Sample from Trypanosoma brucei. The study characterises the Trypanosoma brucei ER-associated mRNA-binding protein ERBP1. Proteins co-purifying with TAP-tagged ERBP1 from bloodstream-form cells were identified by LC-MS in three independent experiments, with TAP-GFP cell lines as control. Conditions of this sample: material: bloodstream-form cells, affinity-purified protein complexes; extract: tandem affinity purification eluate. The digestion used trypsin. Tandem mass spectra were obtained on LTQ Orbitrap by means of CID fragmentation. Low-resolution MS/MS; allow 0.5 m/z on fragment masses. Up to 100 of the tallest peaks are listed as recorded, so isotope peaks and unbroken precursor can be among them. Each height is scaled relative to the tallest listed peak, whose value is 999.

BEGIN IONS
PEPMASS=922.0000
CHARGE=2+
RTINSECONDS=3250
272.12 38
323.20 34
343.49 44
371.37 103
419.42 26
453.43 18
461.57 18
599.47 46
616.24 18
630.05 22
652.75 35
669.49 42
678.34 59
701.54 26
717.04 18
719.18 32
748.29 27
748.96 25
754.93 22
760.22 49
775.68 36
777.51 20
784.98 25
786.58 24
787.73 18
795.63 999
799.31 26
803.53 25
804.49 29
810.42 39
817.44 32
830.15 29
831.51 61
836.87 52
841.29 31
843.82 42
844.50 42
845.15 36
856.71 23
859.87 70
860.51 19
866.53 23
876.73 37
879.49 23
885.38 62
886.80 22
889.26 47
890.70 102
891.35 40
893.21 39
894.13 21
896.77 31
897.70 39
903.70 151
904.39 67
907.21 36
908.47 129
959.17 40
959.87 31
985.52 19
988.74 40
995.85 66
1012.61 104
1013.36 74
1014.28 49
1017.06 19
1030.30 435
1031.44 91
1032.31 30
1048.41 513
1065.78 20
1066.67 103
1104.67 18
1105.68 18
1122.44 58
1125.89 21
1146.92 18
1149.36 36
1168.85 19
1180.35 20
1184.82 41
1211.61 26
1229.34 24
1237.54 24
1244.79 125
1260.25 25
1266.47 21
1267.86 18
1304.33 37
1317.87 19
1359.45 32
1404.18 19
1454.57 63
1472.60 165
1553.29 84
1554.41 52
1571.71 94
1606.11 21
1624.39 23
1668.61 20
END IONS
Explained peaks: 272.12 [y2 +PR] | 599.47 [y5 +DIV] | 795.63 [y7 +PV] | 908.47 [y8 +I] | 1066.67 [y10 +AS] | 1048.41 [b10] | 1244.79 [b12 +PV] | 1571.71 [b15 +DIV] | 890.70 [y8-18] | 831.51 [b8-17] | 371.37 [y3 or b4] | 1472.60 [y13 or b14]
Candidate: GISLENYASIPVDIVPR
Conf.: 99%
Other candidates: none close
Formula: C83H135N21O26
Calculated mass: 1841.9887 Da
Explained intensity: 41%
Bond coverage: 5 of 16
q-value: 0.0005
Protein's organism: Trypanosoma brucei
Neutral mass: 1841.985 Da